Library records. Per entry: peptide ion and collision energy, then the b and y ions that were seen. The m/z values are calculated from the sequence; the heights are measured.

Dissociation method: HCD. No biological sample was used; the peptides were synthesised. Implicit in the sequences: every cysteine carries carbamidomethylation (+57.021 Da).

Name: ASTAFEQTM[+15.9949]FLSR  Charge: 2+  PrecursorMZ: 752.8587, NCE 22
159.076: 2.3 = b2
175.119: 14.0 = y1
260.124: 14.0 = b3
262.151: 58.2 = y2
331.161: 34.9 = b4
375.235: 18.6 = y3
478.230: 25.6 = b5
514.247: 4.7 = y8 2+
522.303: 30.2 = y4
587.782: 27.9 = y9 2+
607.272: 16.3 = b6
623.300: 14.0 = y10 2+
669.339: 25.6 = y5
673.824: 39.5 = y11 2+
717.340: 11.6 = y12 2+
735.331: 39.5 = b7
770.387: 55.8 = y6
836.378: 7.0 = b8
898.445: 62.8 = y7
983.414: 7.0 = b9
1027.488: 100.0 = y8
1130.482: 7.0 = b10
1174.556: 86.0 = y9
1243.566: 11.6 = b11
1245.593: 16.3 = y10
1330.598: 4.7 = b12
1346.641: 4.7 = y11

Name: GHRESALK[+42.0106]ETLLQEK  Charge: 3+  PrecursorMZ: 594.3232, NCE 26
147.113: 5.0 = y1
195.088: 3.0 = b2
276.155: 6.0 = y2
284.135: 2.0 = b5 2+
319.654: 10.0 = b6 2+
366.219: 4.0 = y6 2+
376.196: 25.0 = b7 2+
404.214: 11.0 = y3
461.249: 100.0 = b8 2+
515.793: 22.0 = y8 2+
517.298: 24.0 = y4
525.770: 47.0 = b9 2+
572.335: 8.0 = y9 2+
576.294: 26.0 = b10 2+
630.382: 19.0 = y5
632.836: 16.0 = b11 2+
638.300: 23.0 = b6
689.378: 10.0 = b12 2+
731.430: 47.0 = y6
751.385: 31.0 = b7
753.407: 8.0 = b13 2+
793.941: 9.0 = y13 2+
817.928: 5.0 = b14 2+
860.472: 66.0 = y7
921.490: 12.0 = b8
1030.578: 21.0 = y8
1050.533: 5.0 = b9
1143.662: 1.0 = y9

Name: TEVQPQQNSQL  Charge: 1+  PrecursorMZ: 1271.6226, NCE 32
231.098: 30.0 = b2
260.160: 4.0 = y2
330.166: 17.0 = b3
347.193: 10.0 = y3
458.225: 14.0 = b4
461.235: 3.0 = y4
589.294: 13.0 = y5
717.353: 5.0 = y6
811.394: 8.0 = b7
814.405: 100.0 = y7
925.437: 5.0 = b8
942.464: 3.0 = y8

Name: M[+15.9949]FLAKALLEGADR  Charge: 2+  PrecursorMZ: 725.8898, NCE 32
175.119: 35.0 = y1
290.146: 3.0 = y2
295.111: 71.0 = b2
361.183: 3.0 = y3
408.195: 87.0 = b3
418.204: 40.0 = y4
479.232: 15.0 = b4
486.777: 13.0 = y9 2+
522.296: 13.0 = y10 2+
547.247: 24.0 = y5
578.838: 21.0 = y11 2+
607.327: 3.0 = b5
652.372: 8.0 = y12 2+
660.331: 36.0 = y6
678.364: 9.0 = b6
773.415: 49.0 = y7
791.448: 5.0 = b7
844.452: 100.0 = y8
904.532: 2.0 = b8
972.547: 56.0 = y9
1033.575: 2.0 = b9
1043.584: 63.0 = y10
1156.668: 23.0 = y11
1276.661: 2.0 = b12
1303.737: 3.0 = y12

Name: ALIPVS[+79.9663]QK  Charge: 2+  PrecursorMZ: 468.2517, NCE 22
147.113: 1.0 = y1
185.128: 39.0 = b2
298.213: 19.0 = b3
319.649: 10.0 = y5 2+
376.191: 16.0 = y6 2+
442.170: 1.0 = y3
638.291: 100.0 = y5
751.375: 20.0 = y6

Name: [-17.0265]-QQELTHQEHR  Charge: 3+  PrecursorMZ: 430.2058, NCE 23
175.119: 4.0 = y1
240.098: 44.0 = b2
285.143: 1.0 = y4 2+
312.178: 6.0 = y2
353.673: 24.0 = y5 2+
369.140: 27.0 = b3
404.196: 100.0 = y6 2+
441.220: 4.0 = y3
460.738: 69.0 = y7 2+
482.225: 2.0 = b4
525.260: 80.0 = y8 2+
569.279: 10.0 = y4
583.272: 1.0 = b5
706.338: 2.0 = y5

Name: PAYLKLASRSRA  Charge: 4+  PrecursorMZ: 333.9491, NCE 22
169.097: 4.0 = b2
254.152: 3.0 = y7 3+
288.664: 2.0 = y5 2+
324.183: 19.0 = y6 2+
332.160: 13.0 = b3
334.203: 100.0 = b9 3+
343.715: 1.0 = b6 2+
380.725: 37.0 = y7 2+
388.900: 8.0 = y10 3+
412.579: 26.0 = y11 3+
444.772: 9.0 = y8 2+
501.314: 11.0 = y9 2+
582.846: 2.0 = y10 2+